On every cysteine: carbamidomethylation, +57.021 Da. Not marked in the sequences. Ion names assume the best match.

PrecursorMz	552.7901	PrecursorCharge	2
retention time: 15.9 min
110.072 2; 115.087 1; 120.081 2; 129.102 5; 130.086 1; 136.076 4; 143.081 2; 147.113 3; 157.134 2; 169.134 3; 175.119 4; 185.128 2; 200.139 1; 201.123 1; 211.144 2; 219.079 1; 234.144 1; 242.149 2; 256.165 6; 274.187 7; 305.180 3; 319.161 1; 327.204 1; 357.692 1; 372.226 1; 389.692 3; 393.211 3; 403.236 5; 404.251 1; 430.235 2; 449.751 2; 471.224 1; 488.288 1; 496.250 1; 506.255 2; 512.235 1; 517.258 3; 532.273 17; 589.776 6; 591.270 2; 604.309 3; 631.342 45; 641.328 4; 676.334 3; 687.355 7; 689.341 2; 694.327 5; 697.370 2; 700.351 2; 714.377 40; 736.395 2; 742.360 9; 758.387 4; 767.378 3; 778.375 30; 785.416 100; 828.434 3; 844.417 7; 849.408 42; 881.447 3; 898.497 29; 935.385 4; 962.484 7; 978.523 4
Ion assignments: 175.12: y1 | 274.19: y2 | 403.24: y3 | 532.27: y4 | 631.34: y5 | 778.38: y6 | 389.69: y6 2+ | 849.41: y7 | 143.08: b2 | 256.17: b3 | 327.20: b4 | 714.38: y6-CH4SO | 357.69: y6-CH4SO 2+ | 785.42: y7-CH4SO | 898.50: y8-CH4SO | 115.09: a2
Call: AALAM(ox)VEEVR (confidence 99%)
Molecular formula: C46H81N13O16S
Monoisotopic mass: 1103.5645 Da
Explained intensity: 71%
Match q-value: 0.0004
From protein: H(+)-exporting diphosphatase (PPAR00522_LOCUS9440, A0A6U0VPJ2)
Residues: 607-616
Neutral mass: 1103.566 Da
Residues the ladder does not order: none

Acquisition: The biological material was derived from Polytomella sp. SAG 198.80. The sample: strain: SAG 198.80; material: cells; medium: HAP medium with acetate (1 gC/L); time: exponential growth phase. The proteins underwent trypsin digestion. The data come from Q Exactive HF.